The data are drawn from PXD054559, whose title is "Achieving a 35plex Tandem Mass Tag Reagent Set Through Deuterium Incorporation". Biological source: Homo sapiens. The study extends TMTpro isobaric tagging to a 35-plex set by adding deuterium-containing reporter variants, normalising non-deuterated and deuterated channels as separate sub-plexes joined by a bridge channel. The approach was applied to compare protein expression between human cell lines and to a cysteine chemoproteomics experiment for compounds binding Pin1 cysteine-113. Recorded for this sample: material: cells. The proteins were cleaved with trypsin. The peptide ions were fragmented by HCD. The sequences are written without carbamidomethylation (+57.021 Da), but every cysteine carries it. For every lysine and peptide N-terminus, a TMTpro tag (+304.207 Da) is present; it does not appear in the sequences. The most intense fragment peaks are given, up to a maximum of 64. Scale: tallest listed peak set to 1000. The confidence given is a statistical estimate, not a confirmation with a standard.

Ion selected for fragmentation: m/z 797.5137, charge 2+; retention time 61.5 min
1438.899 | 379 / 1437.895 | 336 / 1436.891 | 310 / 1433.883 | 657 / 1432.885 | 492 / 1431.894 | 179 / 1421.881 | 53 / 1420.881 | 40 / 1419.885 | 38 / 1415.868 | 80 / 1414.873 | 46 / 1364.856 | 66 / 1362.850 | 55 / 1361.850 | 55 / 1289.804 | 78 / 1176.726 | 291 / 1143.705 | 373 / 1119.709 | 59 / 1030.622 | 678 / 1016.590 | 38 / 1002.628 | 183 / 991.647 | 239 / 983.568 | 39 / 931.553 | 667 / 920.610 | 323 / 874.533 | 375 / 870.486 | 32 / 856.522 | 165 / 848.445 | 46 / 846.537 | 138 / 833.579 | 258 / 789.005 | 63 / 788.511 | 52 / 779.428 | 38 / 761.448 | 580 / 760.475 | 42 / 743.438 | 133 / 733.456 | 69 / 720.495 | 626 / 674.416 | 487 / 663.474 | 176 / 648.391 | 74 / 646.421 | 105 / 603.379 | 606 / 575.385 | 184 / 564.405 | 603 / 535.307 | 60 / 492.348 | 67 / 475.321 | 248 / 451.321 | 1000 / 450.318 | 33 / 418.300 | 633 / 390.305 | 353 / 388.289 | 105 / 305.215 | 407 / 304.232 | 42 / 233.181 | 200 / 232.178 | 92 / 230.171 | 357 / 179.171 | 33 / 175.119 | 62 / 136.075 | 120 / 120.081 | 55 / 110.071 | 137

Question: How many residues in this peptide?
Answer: It has 10 residues.

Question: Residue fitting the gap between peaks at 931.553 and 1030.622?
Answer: Observed difference: 99.069. Matching residue: valine (V). Residue mass: 99.068.

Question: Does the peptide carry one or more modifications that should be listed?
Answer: No.

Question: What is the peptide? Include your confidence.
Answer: {"LGQASLGVIK": "99%"}

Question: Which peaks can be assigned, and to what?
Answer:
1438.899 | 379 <unknown> / 1437.895 | 336 <unknown> / 1436.891 | 310 <unknown> / 1433.883 | 657 <unknown> / 1432.885 | 492 <unknown> / 1431.894 | 179 <unknown> / 1421.881 | 53 <unknown> / 1420.881 | 40 <unknown> / 1419.885 | 38 <unknown> / 1415.868 | 80 <unknown> / 1414.873 | 46 <unknown> / 1364.856 | 66 <unknown> / 1362.850 | 55 <unknown> / 1361.850 | 55 <unknown> / 1289.804 | 78 <unknown> / 1176.726 | 291 <y9> / 1143.705 | 373 <b9> / 1119.709 | 59 <y8> / 1030.622 | 678 <b8> / 1016.590 | 38 <unknown> / 1002.628 | 183 <a8> / 991.647 | 239 <y7> / 983.568 | 39 <unknown> / 931.553 | 667 <b7> / 920.610 | 323 <y6> / 874.533 | 375 <b6> / 870.486 | 32 <unknown> / 856.522 | 165 <b6-H2O> / 848.445 | 46 <unknown> / 846.537 | 138 <a6> / 833.579 | 258 <y5> / 789.005 | 63 <prec-NH3^2> / 788.511 | 52 <prec-H2O^2> / 779.428 | 38 <unknown> / 761.448 | 580 <b5> / 760.475 | 42 <unknown> / 743.438 | 133 <b5-H2O> / 733.456 | 69 <a5> / 720.495 | 626 <y4> / 674.416 | 487 <b4> / 663.474 | 176 <y3> / 648.391 | 74 <unknown> / 646.421 | 105 <a4> / 603.379 | 606 <b3> / 575.385 | 184 <a3> / 564.405 | 603 <y2> / 535.307 | 60 <unknown> / 492.348 | 67 <unknown> / 475.321 | 248 <b2> / 451.321 | 1000 <y1> / 450.318 | 33 <unknown> / 418.300 | 633 <b1> / 390.305 | 353 <a1> / 388.289 | 105 <unknown> / 305.215 | 407 <cleaved tag> / 304.232 | 42 <unknown> / 233.181 | 200 <unknown> / 232.178 | 92 <unknown> / 230.171 | 357 <unknown> / 179.171 | 33 <unknown> / 175.119 | 62 <unknown> / 136.075 | 120 <unknown> / 120.081 | 55 <unknown> / 110.071 | 137 <unknown>

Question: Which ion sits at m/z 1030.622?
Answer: The annotation at m/z 1030.622 is b8, which stands for the first 8 residues (LGQASLGV), charge 1+.

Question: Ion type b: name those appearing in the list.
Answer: b1, b2, b3, b4, b5, b6, b7, b8 and b9.

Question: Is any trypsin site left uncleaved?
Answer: It has none.